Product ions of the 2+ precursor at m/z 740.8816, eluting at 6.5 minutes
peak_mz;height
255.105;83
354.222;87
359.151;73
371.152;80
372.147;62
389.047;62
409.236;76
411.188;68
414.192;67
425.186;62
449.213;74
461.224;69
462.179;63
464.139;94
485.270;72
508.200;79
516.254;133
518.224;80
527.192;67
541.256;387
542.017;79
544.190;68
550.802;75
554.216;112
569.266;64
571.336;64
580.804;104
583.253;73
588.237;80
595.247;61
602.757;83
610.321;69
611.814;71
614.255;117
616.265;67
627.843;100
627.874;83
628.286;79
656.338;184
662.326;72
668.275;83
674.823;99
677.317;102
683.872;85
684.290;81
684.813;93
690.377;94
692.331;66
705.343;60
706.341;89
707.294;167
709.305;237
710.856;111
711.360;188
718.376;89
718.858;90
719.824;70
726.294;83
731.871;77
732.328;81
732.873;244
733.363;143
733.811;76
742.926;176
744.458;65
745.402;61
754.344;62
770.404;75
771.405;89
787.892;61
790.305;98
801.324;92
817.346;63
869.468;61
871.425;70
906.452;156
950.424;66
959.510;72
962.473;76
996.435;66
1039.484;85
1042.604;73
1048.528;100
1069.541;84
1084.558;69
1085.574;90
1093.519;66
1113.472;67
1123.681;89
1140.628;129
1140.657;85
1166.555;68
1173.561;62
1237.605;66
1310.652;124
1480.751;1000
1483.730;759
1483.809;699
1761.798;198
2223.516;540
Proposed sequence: (cam)-IPEGSAVPATDAAPK
Match confidence: 0.40
Close rivals: none of these 0.60
Peak annotations:
770.404	y8
869.468	y9
1084.558	y12
1310.652	y14
541.256	b5
711.360	b7
1166.555	b12
1237.605	b13
656.338	y7-NH3
962.473	b10-H2O
731.871	p-H2O²⁺
1480.751	p

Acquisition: Origin (species): Mus musculus. Experimental condition: material: sperm; genotype: Lrrc23 knockout; extract: urea lysate, trypsin digest. Digestion was done with trypsin. The instrument in this experiment was timsTOF Pro.